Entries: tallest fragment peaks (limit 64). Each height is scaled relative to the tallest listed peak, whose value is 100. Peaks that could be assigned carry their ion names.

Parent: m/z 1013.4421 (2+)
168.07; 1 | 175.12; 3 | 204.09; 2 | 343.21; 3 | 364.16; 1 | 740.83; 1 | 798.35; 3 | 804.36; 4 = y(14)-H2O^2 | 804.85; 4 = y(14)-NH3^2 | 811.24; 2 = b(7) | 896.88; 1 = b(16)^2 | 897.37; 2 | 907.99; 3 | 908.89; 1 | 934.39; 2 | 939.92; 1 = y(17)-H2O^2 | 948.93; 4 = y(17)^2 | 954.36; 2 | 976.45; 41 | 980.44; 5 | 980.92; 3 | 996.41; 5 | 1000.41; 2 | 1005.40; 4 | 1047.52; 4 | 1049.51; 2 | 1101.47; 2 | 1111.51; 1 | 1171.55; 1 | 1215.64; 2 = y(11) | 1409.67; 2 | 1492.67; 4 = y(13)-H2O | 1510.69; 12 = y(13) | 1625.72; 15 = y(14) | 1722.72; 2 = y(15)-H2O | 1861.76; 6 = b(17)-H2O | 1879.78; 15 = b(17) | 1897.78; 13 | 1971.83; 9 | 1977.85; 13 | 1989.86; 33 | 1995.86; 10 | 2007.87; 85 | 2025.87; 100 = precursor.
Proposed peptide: EGVDDQESLRPSNQQASK and a calcium ion in place of two protons (+37.947 Da), position not fixed by the fragments
Confidence: 0.40
Observed mass: 2024.870 Da

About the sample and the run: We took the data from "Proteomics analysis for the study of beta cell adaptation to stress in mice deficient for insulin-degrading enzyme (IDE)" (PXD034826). organism=Mus musculus. Recorded for this sample: strain: NOD; material: pancreatic islets. Protease: trypsin. Measured on timsTOF. Multiply charged fragments may be listed at their singly charged m/z, since the data were charge-deconvoluted.